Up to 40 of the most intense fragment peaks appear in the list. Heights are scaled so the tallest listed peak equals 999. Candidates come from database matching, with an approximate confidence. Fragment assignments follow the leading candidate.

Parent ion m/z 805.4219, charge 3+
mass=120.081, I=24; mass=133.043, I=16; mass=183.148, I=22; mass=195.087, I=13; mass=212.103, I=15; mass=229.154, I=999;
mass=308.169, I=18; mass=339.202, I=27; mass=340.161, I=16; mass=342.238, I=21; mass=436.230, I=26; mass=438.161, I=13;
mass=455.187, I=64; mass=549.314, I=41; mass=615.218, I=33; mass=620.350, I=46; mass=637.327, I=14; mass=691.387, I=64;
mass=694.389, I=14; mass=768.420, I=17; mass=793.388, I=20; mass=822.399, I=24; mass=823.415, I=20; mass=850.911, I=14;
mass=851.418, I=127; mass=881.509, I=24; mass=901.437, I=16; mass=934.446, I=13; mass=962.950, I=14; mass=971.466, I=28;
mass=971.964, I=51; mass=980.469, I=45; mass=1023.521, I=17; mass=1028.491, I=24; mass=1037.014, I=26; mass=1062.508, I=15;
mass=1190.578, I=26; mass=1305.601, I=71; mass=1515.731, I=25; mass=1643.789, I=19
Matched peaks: {"133.043": "imm. C(cam)", "195.087": "b2", "212.103": "internal PN", "229.154": "y2", "308.169": "b3", "339.202": "internal PLQ", "340.161": "internal PNQ", "342.238": "y3", "436.230": "b4", "455.187": "internal PNQD", "549.314": "b5", "620.350": "b6", "691.387": "b7", "822.399": "b15++", "850.911": "b16++", "851.418": "b8", "881.509": "y9-H2O", "901.437": "b17++", "971.466": "b19-H2O++", "971.964": "b19-NH3++", "980.469": "b19++", "1028.491": "b20-NH3++", "1037.014": "b20++", "1062.508": "b10", "1190.578": "b11", "1305.601": "b12", "1515.731": "b14", "1643.789": "b15"}
Potential peptides:
#1 GHLQIAAC[Carbamidomethyl]PNQDPLQGTTGLIPL | firm
Mods: carbamidomethylation on C8
Formula: C105H172N30O33S
Monoisotopic mass: 2413.2424 Da
Share of listed intensity explained: 90%
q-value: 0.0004
Neutral mass: 2413.244 Da
Specificity: one end was not made by the enzyme
Order taken from the database: G1-H2, P9-N10, P13-L14, T18-G19, P22-L23

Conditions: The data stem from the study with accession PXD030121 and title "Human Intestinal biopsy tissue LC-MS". Organism: Homo sapiens. Sample details: material: colon biopsy tissue; clinical group: severe ulcerative colitis; treatment: none (no infliximab history). Enzyme used for proteolysis: trypsin. Fragmentation: HCD; instrument: Orbitrap Exploris 480.